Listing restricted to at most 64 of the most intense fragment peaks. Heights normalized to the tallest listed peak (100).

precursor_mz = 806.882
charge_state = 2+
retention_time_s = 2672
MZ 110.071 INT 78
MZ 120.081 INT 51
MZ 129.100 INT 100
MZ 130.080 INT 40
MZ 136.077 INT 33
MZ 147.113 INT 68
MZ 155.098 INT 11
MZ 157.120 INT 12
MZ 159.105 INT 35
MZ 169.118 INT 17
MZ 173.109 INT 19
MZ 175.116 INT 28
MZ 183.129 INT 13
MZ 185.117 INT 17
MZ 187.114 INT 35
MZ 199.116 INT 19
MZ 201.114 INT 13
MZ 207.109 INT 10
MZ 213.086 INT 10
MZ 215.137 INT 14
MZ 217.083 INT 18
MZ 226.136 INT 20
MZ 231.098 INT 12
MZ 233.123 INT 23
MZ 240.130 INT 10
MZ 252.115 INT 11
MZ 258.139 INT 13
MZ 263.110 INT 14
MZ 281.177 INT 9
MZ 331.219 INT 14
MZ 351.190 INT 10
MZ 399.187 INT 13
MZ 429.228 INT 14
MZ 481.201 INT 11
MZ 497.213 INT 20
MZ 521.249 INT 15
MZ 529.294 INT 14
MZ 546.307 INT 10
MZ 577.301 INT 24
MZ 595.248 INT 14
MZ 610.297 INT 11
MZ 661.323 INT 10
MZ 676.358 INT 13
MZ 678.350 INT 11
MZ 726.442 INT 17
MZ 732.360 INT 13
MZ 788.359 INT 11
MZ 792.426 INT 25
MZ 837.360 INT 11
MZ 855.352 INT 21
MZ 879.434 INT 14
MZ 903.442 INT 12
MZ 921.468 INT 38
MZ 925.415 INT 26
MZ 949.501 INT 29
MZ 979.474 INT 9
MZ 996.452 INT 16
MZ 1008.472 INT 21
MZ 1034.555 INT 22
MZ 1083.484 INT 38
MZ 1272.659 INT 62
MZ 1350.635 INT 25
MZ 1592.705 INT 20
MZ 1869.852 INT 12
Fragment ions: 147.113 (y1 +K); 925.415 (y8); 996.452 (y9 +A); 1083.484 (y10 +S); 399.187 (b4-H2O)
Sequence: SVTELSAC(mmts)TASELQK
Confidence: 85%
Could also be: none of these, probability 15%
Modifications: methylthio (MMTS) blocking on C8
Molecular formula: C65H113N17O26S2
Monoisotopic mass: 1611.7484 Da
Matched intensity: 12%
Bond coverage: 4 of 14
Observed mass: 1611.749 Da
Specificity: one end was not made by the enzyme
Residues whose order the peaks leave open: S1-L5, C8-Q14

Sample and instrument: The sample material stems from Acipenser baerii. Sample conditions: material: seminal plasma; treatment: LH-RH injection. The sample was digested using trypsin. Source instrument: Orbitrap Exploris 480.